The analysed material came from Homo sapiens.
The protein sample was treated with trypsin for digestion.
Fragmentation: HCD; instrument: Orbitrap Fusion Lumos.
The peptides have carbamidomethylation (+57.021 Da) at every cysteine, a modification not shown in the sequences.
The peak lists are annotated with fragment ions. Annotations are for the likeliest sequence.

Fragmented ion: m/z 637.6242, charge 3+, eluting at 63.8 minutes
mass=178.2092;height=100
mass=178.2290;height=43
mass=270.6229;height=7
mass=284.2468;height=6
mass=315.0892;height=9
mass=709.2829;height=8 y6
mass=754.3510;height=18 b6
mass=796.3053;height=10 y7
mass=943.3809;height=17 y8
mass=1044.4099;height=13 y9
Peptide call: SK[+114.0429]GYGFITFSDSECAK
How sure: high, 90%
Theoretical neutral mass: 1909.8516 Da; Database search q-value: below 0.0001; Protein's organism: Homo sapiens; Neutral mass: 1909.851 Da; Residues the ladder does not order: S1-F6, D11-K16